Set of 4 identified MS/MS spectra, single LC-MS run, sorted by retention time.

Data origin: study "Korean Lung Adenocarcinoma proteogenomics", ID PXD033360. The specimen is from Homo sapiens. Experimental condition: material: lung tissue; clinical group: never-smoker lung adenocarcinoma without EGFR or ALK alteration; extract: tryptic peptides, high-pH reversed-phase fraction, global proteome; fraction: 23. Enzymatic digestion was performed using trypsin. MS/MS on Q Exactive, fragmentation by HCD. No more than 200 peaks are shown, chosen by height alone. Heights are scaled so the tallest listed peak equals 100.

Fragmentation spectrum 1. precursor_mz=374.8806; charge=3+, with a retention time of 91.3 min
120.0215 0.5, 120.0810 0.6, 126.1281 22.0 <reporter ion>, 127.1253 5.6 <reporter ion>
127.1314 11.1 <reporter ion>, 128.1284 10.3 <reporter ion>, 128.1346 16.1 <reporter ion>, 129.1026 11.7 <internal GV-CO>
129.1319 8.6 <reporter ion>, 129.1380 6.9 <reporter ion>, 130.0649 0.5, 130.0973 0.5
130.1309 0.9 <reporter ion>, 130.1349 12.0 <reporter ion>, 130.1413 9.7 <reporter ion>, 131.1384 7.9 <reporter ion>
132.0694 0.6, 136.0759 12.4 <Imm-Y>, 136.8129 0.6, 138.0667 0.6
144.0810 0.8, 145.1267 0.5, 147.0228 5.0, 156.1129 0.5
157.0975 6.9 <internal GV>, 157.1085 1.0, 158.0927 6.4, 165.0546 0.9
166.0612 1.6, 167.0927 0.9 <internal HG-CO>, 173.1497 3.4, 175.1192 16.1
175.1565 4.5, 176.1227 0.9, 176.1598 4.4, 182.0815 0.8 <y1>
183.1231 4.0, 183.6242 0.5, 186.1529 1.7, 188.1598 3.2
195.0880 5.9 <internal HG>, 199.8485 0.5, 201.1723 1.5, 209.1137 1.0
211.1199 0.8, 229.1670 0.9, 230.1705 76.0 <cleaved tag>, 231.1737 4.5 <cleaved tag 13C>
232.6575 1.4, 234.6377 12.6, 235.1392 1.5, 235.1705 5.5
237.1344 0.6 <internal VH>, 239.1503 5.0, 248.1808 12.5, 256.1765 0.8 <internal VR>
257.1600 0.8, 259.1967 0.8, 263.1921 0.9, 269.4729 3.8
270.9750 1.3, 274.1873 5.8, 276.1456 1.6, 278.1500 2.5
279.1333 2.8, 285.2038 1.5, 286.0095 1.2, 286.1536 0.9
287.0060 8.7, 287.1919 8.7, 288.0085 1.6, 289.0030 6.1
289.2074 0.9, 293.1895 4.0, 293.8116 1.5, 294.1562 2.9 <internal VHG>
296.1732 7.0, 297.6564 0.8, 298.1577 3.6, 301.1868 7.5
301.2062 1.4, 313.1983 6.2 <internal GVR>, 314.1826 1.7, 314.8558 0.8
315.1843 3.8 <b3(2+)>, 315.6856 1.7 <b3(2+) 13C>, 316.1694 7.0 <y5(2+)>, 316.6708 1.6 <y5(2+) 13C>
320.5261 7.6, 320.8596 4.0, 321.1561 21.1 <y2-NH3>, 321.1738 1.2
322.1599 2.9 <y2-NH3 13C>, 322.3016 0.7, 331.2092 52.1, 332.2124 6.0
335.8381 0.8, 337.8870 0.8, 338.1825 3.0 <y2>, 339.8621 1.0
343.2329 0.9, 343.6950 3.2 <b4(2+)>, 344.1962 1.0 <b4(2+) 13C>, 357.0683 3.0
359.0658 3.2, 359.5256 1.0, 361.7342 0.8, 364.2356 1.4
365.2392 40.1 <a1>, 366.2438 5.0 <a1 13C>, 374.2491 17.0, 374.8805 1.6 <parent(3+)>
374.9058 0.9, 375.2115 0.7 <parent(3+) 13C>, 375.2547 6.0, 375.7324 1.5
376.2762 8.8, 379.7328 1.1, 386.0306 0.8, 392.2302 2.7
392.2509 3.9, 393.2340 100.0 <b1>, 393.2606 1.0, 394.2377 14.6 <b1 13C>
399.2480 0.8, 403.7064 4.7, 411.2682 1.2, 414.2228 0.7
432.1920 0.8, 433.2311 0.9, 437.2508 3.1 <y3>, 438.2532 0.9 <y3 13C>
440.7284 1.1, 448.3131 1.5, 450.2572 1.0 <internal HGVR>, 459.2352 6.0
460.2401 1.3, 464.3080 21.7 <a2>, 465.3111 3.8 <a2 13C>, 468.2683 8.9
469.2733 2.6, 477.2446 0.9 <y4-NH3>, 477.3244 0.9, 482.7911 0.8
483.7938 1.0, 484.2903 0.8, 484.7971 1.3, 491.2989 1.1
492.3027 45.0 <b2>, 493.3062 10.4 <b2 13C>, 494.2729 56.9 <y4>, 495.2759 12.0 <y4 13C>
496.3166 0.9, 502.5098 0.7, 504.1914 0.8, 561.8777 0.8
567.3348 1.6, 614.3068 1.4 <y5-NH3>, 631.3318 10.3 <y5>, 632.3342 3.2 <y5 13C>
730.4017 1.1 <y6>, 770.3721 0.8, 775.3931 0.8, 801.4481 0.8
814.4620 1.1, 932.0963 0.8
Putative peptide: [TMT6plex]-YVHGVRY
Assignment confidence: probable

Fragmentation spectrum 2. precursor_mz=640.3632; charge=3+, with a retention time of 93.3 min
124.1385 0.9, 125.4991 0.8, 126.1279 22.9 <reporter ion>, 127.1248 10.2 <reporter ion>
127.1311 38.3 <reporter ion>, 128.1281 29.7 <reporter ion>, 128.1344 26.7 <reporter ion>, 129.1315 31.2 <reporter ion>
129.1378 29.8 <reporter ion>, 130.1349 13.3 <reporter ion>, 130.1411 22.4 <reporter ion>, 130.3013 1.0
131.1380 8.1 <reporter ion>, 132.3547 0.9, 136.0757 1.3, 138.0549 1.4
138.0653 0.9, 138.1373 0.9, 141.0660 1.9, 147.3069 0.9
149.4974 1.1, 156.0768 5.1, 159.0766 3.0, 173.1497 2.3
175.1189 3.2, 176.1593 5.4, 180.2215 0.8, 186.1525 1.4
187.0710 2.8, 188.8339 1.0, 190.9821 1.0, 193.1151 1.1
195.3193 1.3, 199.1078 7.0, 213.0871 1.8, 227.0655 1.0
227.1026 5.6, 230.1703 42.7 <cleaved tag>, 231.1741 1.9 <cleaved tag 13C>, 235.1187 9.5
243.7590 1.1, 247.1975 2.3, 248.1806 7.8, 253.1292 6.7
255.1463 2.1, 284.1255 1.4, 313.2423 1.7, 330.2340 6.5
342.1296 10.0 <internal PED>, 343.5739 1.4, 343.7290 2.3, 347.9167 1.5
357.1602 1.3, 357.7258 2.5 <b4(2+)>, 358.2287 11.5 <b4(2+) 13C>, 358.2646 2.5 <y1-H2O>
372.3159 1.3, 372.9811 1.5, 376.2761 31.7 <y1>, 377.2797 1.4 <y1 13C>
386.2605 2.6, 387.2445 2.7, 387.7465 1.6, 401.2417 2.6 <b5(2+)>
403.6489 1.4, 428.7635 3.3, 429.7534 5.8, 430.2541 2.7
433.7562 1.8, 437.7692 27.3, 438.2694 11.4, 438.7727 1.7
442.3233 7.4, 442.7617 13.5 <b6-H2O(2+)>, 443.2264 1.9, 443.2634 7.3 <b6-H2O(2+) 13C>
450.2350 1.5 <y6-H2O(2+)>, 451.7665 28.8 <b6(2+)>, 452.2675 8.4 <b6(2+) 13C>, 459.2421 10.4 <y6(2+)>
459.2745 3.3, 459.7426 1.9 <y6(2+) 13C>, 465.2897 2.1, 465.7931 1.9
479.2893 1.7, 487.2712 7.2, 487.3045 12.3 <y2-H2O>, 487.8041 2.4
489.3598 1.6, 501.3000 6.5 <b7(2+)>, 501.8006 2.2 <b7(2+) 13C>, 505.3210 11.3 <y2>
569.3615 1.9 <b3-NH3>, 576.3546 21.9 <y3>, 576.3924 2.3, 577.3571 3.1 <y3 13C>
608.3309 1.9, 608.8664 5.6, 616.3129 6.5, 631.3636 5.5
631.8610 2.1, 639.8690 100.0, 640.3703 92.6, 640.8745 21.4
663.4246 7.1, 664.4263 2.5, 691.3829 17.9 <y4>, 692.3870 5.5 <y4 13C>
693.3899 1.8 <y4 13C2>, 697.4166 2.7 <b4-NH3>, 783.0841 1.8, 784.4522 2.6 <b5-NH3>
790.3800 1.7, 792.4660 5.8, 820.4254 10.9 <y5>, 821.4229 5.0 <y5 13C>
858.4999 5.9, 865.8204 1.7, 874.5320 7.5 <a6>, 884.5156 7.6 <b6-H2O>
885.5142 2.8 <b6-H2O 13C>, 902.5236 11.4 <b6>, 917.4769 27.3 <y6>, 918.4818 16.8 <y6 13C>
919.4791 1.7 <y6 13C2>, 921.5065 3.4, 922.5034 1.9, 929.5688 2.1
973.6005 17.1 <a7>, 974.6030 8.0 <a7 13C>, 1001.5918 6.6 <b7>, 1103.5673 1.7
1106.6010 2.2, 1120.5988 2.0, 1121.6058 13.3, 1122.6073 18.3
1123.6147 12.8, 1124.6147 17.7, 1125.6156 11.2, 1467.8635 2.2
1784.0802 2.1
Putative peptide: [TMT6plex]-RTVQSTVPEDAEK[TMT6plex] as its M+1 isotope
Assignment confidence: secure

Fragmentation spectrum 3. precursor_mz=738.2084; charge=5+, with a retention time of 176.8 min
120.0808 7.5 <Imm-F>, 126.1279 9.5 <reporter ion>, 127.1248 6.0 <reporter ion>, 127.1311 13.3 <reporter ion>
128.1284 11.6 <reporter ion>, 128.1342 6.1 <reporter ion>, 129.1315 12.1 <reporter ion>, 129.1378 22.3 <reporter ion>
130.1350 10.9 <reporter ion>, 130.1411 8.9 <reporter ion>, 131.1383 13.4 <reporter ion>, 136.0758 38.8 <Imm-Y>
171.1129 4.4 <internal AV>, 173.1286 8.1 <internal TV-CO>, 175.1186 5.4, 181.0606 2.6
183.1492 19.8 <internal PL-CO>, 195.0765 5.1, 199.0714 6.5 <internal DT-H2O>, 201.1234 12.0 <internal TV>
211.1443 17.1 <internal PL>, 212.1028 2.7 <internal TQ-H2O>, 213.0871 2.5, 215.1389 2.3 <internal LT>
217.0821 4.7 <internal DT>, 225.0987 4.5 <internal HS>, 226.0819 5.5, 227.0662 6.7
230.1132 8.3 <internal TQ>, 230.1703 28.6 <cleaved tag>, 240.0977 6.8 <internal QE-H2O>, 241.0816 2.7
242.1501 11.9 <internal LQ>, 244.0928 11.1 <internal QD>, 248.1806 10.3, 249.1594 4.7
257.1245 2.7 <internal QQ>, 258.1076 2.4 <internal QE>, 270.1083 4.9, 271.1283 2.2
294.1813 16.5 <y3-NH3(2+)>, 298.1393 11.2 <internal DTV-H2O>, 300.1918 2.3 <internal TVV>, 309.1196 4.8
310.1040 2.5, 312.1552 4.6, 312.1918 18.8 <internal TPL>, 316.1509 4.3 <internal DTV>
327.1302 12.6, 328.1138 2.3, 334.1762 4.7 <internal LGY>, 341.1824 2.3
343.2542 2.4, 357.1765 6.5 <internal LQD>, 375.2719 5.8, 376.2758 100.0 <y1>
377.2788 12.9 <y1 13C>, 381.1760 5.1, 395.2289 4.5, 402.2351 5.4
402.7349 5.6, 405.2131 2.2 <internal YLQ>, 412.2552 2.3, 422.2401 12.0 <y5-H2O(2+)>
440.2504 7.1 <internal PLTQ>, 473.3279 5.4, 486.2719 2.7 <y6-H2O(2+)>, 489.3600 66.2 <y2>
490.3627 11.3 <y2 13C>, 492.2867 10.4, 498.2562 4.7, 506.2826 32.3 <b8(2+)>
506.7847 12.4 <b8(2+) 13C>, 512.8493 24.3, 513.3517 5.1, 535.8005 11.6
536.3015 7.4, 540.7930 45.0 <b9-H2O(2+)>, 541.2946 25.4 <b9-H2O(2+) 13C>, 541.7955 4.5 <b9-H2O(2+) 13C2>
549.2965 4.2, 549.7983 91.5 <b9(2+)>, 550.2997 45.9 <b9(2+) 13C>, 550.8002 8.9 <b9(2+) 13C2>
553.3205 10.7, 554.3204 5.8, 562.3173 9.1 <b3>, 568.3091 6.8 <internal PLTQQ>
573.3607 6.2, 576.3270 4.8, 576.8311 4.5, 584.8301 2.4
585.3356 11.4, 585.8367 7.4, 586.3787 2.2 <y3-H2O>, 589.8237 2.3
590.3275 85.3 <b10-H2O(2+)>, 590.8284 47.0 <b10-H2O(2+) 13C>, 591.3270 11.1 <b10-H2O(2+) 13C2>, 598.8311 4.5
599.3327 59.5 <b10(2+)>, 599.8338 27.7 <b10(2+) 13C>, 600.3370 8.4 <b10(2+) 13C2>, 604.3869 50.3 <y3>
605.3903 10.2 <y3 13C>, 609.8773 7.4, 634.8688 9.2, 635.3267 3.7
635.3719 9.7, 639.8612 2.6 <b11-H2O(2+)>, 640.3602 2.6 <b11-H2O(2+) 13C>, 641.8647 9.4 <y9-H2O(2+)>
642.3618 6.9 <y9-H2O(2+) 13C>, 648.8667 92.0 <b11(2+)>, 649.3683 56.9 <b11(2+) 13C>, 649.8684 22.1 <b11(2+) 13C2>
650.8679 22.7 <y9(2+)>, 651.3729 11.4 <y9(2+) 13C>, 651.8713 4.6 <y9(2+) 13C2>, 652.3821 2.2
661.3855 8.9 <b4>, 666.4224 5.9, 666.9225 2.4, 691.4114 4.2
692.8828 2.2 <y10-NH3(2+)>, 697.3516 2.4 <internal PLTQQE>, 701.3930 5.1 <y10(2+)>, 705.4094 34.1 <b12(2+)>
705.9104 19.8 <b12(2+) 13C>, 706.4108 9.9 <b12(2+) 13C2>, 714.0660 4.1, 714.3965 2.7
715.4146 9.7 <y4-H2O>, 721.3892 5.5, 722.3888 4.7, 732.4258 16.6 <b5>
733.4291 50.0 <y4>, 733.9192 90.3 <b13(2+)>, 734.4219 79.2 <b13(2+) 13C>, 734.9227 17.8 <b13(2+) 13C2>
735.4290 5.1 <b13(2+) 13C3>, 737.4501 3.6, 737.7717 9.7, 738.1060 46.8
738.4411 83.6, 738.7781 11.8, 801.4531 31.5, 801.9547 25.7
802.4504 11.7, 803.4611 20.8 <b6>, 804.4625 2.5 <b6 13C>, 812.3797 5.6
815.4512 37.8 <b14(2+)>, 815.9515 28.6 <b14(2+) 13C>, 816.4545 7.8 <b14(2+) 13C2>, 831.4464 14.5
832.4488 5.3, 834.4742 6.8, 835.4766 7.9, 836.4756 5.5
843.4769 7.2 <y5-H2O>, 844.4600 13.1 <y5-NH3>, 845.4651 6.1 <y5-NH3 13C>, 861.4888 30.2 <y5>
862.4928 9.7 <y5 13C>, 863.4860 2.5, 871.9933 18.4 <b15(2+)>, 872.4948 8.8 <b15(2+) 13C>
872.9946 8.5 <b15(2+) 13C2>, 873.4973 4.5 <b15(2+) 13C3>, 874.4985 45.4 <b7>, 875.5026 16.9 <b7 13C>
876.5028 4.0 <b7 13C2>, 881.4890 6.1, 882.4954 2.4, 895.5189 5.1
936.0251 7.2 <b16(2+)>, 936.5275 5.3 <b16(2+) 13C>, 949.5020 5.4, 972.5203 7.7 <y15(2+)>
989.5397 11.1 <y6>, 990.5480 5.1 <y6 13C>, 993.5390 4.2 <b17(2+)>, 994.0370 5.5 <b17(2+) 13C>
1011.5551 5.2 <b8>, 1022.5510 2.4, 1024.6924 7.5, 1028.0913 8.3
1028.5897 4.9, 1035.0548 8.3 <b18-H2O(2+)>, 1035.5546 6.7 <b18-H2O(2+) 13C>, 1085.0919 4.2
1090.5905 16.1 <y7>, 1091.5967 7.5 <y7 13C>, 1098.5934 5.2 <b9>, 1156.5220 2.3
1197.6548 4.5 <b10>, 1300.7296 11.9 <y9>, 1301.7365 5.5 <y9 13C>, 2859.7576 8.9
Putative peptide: [TMT6plex]-FNAVAAAHSVVLGYLQDTVVTPLTQQEDIK[TMT6plex] as its M+1 isotope
Assignment confidence: probable
Could also be: [TMT6plex]-FNAVAAAHSVVLGYLQ[Deamidated]DTVVTPLTQQEDIK[TMT6plex] [outside chance]
The extra dalton could be deamidation or an isotope peak.

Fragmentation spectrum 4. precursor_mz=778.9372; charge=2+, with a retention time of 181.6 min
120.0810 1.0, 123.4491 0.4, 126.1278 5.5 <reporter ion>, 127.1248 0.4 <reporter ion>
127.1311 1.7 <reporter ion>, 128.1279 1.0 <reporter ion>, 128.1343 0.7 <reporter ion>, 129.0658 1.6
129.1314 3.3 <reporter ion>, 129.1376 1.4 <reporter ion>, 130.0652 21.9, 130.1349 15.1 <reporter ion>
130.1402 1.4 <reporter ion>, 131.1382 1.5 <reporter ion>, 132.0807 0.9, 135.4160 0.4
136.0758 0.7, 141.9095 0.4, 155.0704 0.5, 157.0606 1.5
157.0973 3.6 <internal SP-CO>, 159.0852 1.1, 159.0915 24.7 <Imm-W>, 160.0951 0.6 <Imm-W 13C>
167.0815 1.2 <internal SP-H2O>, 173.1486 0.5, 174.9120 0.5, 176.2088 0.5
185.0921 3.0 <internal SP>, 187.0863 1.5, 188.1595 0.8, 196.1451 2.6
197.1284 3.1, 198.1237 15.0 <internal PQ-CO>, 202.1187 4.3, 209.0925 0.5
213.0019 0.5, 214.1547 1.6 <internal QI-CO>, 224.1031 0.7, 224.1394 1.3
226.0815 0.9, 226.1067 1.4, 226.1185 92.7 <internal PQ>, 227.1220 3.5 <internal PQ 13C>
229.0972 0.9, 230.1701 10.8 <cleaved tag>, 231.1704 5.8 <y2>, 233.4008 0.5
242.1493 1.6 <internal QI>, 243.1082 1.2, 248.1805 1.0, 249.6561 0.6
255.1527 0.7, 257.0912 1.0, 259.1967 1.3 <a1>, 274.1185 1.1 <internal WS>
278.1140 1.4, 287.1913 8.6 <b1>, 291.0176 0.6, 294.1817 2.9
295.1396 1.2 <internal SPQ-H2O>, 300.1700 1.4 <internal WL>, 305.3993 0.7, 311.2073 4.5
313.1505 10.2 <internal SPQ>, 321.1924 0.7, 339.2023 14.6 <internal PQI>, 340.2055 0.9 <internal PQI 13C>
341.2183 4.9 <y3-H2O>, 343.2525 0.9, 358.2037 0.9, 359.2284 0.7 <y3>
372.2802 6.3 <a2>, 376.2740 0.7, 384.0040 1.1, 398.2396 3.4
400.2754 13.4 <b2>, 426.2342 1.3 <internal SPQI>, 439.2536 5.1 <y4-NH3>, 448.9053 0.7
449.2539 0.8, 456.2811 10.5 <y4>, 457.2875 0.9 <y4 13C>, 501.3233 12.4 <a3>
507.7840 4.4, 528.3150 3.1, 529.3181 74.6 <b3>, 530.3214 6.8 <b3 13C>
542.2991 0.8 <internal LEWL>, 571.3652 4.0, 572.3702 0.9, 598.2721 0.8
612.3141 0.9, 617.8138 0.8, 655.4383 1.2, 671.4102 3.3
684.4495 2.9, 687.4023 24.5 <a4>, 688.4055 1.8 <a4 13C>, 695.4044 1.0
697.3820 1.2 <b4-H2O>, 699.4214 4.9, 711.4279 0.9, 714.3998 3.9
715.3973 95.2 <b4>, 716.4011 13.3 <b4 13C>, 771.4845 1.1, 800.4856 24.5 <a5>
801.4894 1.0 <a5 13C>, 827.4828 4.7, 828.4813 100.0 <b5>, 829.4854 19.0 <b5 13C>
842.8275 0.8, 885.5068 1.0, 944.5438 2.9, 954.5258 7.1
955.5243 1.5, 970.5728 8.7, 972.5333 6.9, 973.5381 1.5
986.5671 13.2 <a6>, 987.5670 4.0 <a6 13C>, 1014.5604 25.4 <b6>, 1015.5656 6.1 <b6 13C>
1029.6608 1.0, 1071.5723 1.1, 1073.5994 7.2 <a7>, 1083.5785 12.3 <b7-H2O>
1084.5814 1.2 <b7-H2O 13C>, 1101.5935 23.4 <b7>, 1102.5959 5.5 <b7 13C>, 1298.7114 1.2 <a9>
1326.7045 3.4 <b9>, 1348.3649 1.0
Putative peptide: [TMT6plex]-GLEWLWSPQIV
Assignment confidence: secure